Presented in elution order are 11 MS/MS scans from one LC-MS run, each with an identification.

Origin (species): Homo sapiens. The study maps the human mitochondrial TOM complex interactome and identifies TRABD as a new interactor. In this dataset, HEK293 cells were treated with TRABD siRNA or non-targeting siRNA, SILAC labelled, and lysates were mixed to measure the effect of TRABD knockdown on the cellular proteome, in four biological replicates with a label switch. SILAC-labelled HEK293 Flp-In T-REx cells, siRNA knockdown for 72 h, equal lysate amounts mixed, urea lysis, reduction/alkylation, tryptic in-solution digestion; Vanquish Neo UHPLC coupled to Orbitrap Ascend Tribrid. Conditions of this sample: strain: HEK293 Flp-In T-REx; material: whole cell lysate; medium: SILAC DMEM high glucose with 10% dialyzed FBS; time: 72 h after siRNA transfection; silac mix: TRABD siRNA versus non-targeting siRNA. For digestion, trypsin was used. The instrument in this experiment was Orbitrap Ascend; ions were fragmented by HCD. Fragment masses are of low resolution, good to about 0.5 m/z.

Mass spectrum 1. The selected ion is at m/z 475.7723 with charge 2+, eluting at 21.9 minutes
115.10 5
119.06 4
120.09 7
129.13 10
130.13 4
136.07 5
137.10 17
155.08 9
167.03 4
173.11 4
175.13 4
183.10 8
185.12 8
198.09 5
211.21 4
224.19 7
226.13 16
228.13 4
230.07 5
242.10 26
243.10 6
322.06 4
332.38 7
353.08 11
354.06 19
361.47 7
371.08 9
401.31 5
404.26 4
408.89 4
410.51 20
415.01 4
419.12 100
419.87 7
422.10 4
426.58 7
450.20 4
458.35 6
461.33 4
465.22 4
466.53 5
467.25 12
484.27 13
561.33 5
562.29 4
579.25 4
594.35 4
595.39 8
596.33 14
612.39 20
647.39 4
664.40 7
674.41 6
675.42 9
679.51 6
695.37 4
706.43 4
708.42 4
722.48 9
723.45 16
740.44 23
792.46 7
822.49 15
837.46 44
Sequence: IPQQLESK[Label:13C(6)15N(2)]
Chance of being right: 0.99
Other possibilities: none in contention
PTMs: a heavy SILAC label on K8
Monoisotopic mass: 949.5324 Da
Error: -2.5 ppm
Explained intensity: 50%
Source protein: Eukaryotic translation initiation factor 5B (EIF5B, O60841)
Protein positions: 454-461
Neutral mass: 949.530 Da
Fragment assignments: 137.10 [y1-H2O], 155.08 [y1], 183.10 [a2], 211.21 [b2], 224.19 [y2-H2O], 242.10 [y2], 371.08 [y3 or y6++], 419.12 [y7++], 450.20 [b4-NH3], 484.27 [y4], 594.35 [y5-H2O], 595.39 [y5-NH3], 612.39 [y5], 722.48 [y6-H2O], 723.45 [y6-NH3], 740.44 [y6], 837.46 [y7]

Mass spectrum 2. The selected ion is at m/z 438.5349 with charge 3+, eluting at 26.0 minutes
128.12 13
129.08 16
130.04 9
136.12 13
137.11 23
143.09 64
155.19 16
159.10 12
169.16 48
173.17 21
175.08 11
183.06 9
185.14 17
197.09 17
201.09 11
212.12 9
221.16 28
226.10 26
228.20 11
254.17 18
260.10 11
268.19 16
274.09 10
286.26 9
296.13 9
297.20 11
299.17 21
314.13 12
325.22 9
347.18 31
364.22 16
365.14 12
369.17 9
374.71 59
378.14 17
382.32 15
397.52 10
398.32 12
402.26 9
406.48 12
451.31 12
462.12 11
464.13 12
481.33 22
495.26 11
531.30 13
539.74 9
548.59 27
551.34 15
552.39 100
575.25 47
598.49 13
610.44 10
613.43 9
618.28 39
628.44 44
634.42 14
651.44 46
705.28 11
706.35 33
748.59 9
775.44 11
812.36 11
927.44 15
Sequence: VTWDGHSGSMAR[Label:13C(6)15N(4)]
Chance of being right: 0.99
Other possibilities: none in contention
PTMs: a heavy SILAC label on R12
Monoisotopic mass: 1312.5858 Da
Error: -2.2 ppm
Explained intensity: 14%
Source protein: Splicing factor 3A subunit 1 (SF3A1, Q15459)
Protein positions: 500-511
Neutral mass: 1312.583 Da
Fragment assignments: 159.10 [immonium W], 173.17 [a2], 183.06 [b2-H2O], 185.14 [y1], 201.09 [b2], 378.14 [y7++], 464.13 [y9++ or b9++], 531.30 [y5], 618.28 [y6], 812.36 [y8], 927.44 [y9 or b9]

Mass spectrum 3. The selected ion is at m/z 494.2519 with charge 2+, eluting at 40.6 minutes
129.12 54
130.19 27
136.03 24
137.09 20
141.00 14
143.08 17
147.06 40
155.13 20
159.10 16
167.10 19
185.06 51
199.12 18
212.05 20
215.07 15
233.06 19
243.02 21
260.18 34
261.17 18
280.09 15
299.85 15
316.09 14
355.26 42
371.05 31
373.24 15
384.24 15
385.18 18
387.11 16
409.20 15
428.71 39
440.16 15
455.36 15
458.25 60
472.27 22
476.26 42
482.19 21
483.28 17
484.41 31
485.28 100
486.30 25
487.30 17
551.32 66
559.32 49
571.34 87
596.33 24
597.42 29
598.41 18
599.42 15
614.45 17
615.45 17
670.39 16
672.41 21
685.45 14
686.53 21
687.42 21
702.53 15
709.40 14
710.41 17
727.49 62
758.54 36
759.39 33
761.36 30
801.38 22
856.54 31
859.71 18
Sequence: EMGVIAAMR[Label:13C(6)15N(4)]
Chance of being right: 0.99
Other possibilities: none in contention
PTMs: a heavy SILAC label on R9
Monoisotopic mass: 986.4917 Da
Error: -2.5 ppm
Explained intensity: 29%
Source protein: Cold shock domain-containing protein E1 (CSDE1, O75534)
Protein positions: 349-357
Neutral mass: 986.489 Da
Fragment assignments: 167.10 [y1-H2O], 185.06 [y1], 233.06 [a2], 243.02 [b2-H2O], 316.09 [y2], 387.11 [y3], 458.25 [y4], 485.28 [precursor-H2O++], 571.34 [y5], 670.39 [y6], 672.41 [b7], 710.41 [y7-NH3], 727.49 [y7]

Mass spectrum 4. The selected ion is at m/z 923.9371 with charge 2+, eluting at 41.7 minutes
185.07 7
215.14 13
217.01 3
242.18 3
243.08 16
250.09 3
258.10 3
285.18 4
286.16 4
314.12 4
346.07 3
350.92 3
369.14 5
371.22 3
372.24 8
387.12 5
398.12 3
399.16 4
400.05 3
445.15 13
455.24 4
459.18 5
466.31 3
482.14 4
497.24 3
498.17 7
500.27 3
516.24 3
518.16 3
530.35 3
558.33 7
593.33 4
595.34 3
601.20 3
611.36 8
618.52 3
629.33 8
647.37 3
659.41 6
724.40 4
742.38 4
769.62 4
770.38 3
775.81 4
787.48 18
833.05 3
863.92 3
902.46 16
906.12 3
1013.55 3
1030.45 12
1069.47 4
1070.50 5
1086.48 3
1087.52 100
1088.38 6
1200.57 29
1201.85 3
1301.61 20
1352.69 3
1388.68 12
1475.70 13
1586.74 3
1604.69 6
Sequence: LEESSTIGQDQTLMER[Label:13C(6)15N(4)]
Chance of being right: 0.99
Other possibilities: none in contention
PTMs: a heavy SILAC label on R16
Monoisotopic mass: 1845.8654 Da
Error: -3.1 ppm
Explained intensity: 72%
Source protein: SRSF protein kinase 1 (SRPK1, Q96SB4)
Protein positions: 330-345
Neutral mass: 1845.860 Da
Fragment assignments: 185.07 [y1], 215.14 [a2], 243.08 [b2], 314.12 [y2], 372.24 [b3], 445.15 [y3], 459.18 [b4], 518.16 [a5], 558.33 [y4], 629.33 [b6-H2O], 647.37 [b6], 659.41 [y5], 742.38 [b7-H2O], 787.48 [y6], 902.46 [y7], 1030.45 [y8], 1069.47 [y9-H2O], 1070.50 [y9-NH3], 1087.52 [y9], 1088.38 [y9 iso1], 1200.57 [y10], 1301.61 [y11], 1388.68 [y12], 1475.70 [y13], 1586.74 [y14-H2O], 1604.69 [y14]

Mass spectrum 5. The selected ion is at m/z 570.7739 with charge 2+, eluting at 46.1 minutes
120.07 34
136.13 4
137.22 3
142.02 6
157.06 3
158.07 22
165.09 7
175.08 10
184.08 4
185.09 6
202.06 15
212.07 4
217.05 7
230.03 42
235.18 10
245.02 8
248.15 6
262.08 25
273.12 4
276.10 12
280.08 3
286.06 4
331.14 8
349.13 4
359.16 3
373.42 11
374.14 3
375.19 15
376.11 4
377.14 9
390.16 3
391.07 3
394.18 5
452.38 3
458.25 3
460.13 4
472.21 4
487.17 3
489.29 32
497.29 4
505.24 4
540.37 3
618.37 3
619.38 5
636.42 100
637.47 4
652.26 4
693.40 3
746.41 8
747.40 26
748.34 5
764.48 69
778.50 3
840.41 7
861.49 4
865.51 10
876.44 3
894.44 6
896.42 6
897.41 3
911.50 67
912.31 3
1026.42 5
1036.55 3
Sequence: [Carbamidomethyl]-GDFQFNISR
Chance of being right: 0.85
Other possibilities: none in contention
PTMs: carbamidomethylation on the N-terminus
Monoisotopic mass: 1139.5360 Da
Error: -2.4 ppm
Explained intensity: 75%
Source protein: Beta-galactosidase (lacZ, P00722)
Protein positions: 954-962
Neutral mass: 1139.533 Da
Fragment assignments: 120.07 [immonium F], 157.06 [y1-H2O], 158.07 [y1-NH3], 175.08 [y1], 202.06 [a2], 212.07 [b2-H2O], 230.03 [b2], 262.08 [y2], 349.13 [a3], 359.16 [b3-H2O], 375.19 [y3], 376.11 [y3 iso1], 377.14 [b3], 472.21 [y4-NH3], 487.17 [b4-H2O], 489.29 [y4], 505.24 [b4], 618.37 [y5-H2O], 619.38 [y5-NH3], 636.42 [y5], 637.47 [y5 iso1], 652.26 [b5], 746.41 [y6-H2O], 747.40 [y6-NH3], 764.48 [y6], 894.44 [y7-NH3], 911.50 [y7], 912.31 [y7 iso1], 1026.42 [y8]

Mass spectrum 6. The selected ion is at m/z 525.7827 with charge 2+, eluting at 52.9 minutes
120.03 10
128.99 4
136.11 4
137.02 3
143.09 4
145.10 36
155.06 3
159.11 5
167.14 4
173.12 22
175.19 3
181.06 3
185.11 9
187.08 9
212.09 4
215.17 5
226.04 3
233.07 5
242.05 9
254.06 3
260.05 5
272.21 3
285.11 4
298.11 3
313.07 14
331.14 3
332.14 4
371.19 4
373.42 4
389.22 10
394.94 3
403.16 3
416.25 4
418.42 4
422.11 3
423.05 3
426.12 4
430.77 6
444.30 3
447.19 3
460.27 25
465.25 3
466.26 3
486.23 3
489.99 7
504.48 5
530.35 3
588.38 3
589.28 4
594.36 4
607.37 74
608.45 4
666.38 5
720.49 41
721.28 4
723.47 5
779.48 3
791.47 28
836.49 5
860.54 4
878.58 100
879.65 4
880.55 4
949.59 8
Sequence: TASALFAGFR[Label:13C(6)15N(4)]
Chance of being right: 0.99
Other possibilities: none in contention
PTMs: a heavy SILAC label on R10
Monoisotopic mass: 1049.5533 Da
Error: -2.4 ppm
Explained intensity: 73%
Source protein: WD repeat-containing protein 36 (WDR36, Q8NI36)
Protein positions: 9-18
Neutral mass: 1049.551 Da
Fragment assignments: 120.03 [immonium F], 145.10 [a2], 155.06 [b2-H2O], 167.14 [y1-H2O], 173.12 [b2], 185.11 [y1], 242.05 [b3-H2O], 260.05 [b3], 313.07 [b4-H2O], 331.14 [b4], 332.14 [y2], 371.19 [y3-H2O], 389.22 [y3], 416.25 [a5], 444.30 [b5], 460.27 [y4], 607.37 [y5], 608.45 [y5 iso1], 720.49 [y6], 791.47 [y7], 860.54 [y8-H2O], 878.58 [y8], 879.65 [y8 iso1], 949.59 [y9]

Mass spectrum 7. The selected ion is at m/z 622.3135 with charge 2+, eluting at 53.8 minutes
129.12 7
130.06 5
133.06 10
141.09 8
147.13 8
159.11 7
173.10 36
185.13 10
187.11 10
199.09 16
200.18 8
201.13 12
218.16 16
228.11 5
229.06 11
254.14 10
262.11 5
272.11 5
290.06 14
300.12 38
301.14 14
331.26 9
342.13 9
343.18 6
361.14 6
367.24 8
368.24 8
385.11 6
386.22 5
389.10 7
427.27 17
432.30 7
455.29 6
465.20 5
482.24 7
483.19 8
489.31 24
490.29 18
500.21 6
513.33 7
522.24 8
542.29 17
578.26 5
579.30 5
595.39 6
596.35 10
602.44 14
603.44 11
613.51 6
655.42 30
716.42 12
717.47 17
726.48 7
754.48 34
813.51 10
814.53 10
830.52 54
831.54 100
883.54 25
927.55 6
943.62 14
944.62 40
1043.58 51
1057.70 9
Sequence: SIC[Carbamidomethyl]EVLDLER[Label:13C(6)15N(4)]
Chance of being right: 0.99
Other possibilities: none in contention
PTMs: carbamidomethylation on C3 and a heavy SILAC label on R10
Monoisotopic mass: 1242.6154 Da
Error: -2.3 ppm
Explained intensity: 30%
Source protein: Protein DEK (DEK, P35659)
Protein positions: 159-168
Neutral mass: 1242.612 Da
Fragment assignments: 173.10 [a2], 185.13 [y1], 201.13 [b2], 361.14 [b3], 427.27 [y3], 490.29 [b4], 513.33 [y8-H2O++], 522.24 [y8++], 542.29 [y4], 613.51 [precursor-H2O++], 655.42 [y5], 754.48 [y6], 883.54 [y7], 1043.58 [y8]

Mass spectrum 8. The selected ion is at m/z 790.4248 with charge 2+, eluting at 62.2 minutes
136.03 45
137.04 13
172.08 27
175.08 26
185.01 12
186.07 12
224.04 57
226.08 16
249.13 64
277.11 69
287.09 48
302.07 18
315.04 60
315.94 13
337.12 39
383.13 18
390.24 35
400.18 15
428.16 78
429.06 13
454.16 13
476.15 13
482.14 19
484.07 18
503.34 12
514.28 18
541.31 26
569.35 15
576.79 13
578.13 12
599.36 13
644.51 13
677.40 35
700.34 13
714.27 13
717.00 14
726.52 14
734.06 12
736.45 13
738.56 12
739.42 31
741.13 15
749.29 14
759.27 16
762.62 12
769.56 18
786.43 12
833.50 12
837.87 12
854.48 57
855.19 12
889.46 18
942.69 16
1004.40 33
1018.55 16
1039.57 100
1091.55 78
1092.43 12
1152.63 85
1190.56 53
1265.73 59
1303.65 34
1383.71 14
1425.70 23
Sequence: LYLVSDVLYNSSAK[Label:13C(6)15N(2)]
Chance of being right: 0.99
Other possibilities: none in contention
PTMs: a heavy SILAC label on K14
Monoisotopic mass: 1578.8385 Da
Error: -2.2 ppm
Explained intensity: 33%
Source protein: U2 snRNP-associated SURP motif-containing protein (U2SURP, O15042)
Protein positions: 595-608
Neutral mass: 1578.835 Da
Fragment assignments: 136.03 [immonium Y], 226.08 [y2], 249.13 [a2], 277.11 [b2], 383.13 [y4-NH3], 390.24 [b3], 400.18 [y4], 514.28 [y5], 677.40 [y6], 734.06 [y13++], 889.46 [y8], 1004.40 [y9], 1091.55 [y10], 1092.43 [y10 iso1], 1190.56 [y11], 1303.65 [y12], 1425.70 [b13]

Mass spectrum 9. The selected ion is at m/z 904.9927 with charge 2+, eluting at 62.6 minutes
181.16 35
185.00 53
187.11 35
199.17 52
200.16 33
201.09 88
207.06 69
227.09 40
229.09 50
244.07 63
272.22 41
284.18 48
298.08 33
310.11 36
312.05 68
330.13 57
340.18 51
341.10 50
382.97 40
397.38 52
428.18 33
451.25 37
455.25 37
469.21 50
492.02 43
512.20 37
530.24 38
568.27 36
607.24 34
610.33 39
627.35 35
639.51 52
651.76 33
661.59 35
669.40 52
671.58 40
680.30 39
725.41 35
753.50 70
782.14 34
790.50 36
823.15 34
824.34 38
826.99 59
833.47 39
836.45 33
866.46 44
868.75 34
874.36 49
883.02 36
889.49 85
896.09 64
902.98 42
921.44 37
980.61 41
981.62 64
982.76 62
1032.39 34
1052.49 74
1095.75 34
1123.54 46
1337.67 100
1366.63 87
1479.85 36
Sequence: IIASSPEMNLPTVSALR[Label:13C(6)15N(4)]
Chance of being right: 0.90
Other possibilities: none in contention
PTMs: a heavy SILAC label on R17
Monoisotopic mass: 1807.9741 Da
Error: -1.8 ppm
Explained intensity: 20%
Source protein: Pyrroline-5-carboxylate reductase 2 (PYCR2, Q96C36)
Protein positions: 30-46
Neutral mass: 1807.971 Da
Fragment assignments: 185.00 [y1], 199.17 [a2], 227.09 [b2], 298.08 [y2 or b3], 669.40 [y12++], 680.30 [b7-H2O], 753.50 [y7], 866.46 [y8], 896.09 [precursor-H2O++], 980.61 [y9], 1337.67 [y12]

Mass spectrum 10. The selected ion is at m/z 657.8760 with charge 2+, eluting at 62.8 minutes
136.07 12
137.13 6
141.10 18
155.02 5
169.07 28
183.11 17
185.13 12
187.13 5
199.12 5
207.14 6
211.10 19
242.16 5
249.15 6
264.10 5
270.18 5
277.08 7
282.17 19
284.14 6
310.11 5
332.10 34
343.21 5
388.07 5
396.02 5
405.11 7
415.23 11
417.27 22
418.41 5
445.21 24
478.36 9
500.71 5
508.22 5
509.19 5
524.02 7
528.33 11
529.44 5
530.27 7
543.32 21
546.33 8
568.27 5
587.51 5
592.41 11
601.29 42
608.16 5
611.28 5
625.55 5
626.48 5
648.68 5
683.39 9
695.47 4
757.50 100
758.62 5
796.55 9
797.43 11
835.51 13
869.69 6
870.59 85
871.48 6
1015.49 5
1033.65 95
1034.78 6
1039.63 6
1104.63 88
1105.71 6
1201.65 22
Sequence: LPAYLTIQMVR[Label:13C(6)15N(4)]
Chance of being right: 0.99
Other possibilities: none in contention
PTMs: a heavy SILAC label on R11
Monoisotopic mass: 1313.7405 Da
Error: -2.3 ppm
Explained intensity: 67%
Source protein: Ubiquitin carboxyl-terminal hydrolase 14 (USP14, P54578)
Protein positions: 320-330
Neutral mass: 1313.737 Da
Fragment assignments: 136.07 [immonium Y], 183.11 [a2], 185.13 [y1], 211.10 [b2], 264.10 [b3-H2O], 282.17 [b3], 284.14 [y2], 415.23 [y3], 417.27 [a4], 445.21 [b4], 543.32 [y4], 592.41 [y10-H2O++], 601.29 [y10++], 757.50 [y6], 758.62 [y6 iso1], 870.59 [y7], 871.48 [y7 iso1], 1015.49 [y8-H2O], 1033.65 [y8], 1034.78 [y8 iso1], 1104.63 [y9], 1105.71 [y9 iso1], 1201.65 [y10]

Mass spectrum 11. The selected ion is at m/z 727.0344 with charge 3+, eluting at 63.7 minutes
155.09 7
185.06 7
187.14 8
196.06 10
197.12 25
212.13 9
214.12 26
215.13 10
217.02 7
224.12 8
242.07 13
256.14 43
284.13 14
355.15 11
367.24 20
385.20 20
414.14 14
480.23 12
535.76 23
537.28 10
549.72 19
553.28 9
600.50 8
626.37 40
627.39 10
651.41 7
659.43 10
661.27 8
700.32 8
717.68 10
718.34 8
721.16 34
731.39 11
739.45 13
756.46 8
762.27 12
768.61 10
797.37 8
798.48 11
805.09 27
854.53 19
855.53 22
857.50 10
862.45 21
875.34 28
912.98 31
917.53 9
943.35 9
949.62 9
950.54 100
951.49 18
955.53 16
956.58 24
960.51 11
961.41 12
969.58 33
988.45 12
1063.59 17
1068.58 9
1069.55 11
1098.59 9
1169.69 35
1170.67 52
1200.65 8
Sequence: QLLTDFC[Carbamidomethyl]THLPNLPDSTAK[Label:13C(6)15N(2)]
Chance of being right: 0.99
Other possibilities: none in contention
PTMs: carbamidomethylation on C7 and a heavy SILAC label on K19
Monoisotopic mass: 2178.0871 Da
Error: -2.6 ppm
Explained intensity: 45%
Source protein: COP9 signalosome complex subunit 4 (COPS4, Q9BT78)
Protein positions: 64-82
Neutral mass: 2178.081 Da
Fragment assignments: 155.09 [y1], 214.12 [a2], 224.12 [b2-H2O], 242.07 [b2], 355.15 [b3], 414.14 [y4], 537.28 [y14+++], 549.72 [b9-H2O++], 553.28 [b5-H2O], 626.37 [y6], 627.39 [y6 iso1], 651.41 [y12++], 700.32 [b6-H2O], 718.34 [b6], 731.39 [y13++], 739.45 [y7], 768.61 [b13-H2O++], 805.09 [y14++], 862.45 [y15++], 912.98 [y16++], 950.54 [y9], 951.49 [y9 iso1], 961.41 [b8-H2O], 969.58 [y17++], 1063.59 [y10], 1200.65 [y11]